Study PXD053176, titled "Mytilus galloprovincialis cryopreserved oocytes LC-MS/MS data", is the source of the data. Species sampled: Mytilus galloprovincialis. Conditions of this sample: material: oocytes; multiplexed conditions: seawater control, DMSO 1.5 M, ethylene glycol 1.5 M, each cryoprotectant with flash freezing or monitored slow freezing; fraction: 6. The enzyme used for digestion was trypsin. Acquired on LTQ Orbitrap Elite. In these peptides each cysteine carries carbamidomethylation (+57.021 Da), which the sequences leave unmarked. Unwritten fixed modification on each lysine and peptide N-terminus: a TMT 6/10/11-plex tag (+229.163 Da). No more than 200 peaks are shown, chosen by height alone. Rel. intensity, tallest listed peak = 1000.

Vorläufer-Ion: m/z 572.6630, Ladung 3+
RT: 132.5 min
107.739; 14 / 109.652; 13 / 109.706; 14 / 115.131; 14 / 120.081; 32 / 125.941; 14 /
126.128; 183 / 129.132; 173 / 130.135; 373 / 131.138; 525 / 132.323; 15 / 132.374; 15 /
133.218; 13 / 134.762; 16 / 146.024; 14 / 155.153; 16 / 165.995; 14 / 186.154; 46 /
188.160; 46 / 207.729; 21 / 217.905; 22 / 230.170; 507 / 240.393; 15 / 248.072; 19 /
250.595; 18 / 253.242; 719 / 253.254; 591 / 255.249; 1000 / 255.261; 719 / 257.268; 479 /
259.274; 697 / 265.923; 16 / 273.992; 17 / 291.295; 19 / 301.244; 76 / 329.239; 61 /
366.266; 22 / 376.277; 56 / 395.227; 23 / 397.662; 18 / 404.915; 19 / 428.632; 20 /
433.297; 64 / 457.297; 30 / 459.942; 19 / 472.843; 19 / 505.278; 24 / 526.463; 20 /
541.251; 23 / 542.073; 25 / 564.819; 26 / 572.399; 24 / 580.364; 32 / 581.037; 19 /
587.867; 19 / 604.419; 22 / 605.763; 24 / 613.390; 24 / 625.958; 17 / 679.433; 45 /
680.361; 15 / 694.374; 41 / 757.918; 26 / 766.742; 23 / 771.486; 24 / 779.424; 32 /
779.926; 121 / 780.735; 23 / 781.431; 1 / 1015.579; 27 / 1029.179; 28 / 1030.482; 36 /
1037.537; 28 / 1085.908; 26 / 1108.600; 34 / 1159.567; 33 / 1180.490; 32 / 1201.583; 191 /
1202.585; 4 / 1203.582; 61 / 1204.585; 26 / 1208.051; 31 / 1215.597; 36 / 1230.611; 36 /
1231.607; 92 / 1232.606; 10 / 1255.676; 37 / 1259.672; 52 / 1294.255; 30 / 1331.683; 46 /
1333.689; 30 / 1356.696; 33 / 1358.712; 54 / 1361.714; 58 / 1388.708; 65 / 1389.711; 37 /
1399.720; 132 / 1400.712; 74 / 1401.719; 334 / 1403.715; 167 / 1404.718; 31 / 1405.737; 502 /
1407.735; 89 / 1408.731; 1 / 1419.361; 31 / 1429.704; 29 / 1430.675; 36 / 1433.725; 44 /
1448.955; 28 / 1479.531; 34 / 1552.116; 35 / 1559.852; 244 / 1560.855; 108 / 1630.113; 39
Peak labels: nothing assigned
Best candidate: no reliable match
Neutral mass: 1714.967 Da